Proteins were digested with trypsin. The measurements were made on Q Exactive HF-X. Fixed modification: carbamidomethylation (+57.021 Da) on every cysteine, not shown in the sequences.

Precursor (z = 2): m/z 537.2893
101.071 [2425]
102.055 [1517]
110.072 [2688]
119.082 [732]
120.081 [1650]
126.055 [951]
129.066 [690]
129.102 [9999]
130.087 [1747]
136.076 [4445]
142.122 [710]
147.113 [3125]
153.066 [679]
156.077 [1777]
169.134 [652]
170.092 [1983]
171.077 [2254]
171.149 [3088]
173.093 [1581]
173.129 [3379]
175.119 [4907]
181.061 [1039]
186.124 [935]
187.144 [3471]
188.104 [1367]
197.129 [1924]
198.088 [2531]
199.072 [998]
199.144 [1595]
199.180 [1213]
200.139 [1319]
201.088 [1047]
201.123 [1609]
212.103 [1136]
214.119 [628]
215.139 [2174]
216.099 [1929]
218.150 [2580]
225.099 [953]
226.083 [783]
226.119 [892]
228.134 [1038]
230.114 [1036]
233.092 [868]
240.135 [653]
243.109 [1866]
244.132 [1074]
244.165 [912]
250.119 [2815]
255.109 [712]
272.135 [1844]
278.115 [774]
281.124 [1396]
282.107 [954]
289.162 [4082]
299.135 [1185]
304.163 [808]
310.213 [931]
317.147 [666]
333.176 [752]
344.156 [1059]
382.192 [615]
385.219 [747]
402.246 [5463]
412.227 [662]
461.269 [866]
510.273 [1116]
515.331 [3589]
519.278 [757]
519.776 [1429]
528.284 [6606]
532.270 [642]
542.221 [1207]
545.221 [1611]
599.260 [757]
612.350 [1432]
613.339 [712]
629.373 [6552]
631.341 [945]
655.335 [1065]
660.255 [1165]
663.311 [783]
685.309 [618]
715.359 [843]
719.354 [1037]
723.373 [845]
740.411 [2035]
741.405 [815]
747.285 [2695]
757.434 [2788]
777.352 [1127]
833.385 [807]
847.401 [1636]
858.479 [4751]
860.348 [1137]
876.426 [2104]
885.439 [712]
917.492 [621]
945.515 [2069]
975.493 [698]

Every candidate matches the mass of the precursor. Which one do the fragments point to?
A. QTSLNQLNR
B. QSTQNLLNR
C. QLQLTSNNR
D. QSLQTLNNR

B.

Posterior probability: 99%
Fragment matches:
ion	m/z
a1	101.071
y1	175.119
a2	188.104
b2-18	198.088
b2-17	199.072
b2	216.099
y2-17	272.135
y2	289.162
b3-18	299.135
b3	317.147
internal-TQN	344.156
y3-17	385.219
y3	402.246
y4	515.331
precursor-18^2+	528.284
b5-17	542.221
y5-17	612.350
y5	629.373
y6-17	740.411
y6	757.434
y7	858.479
y8	945.515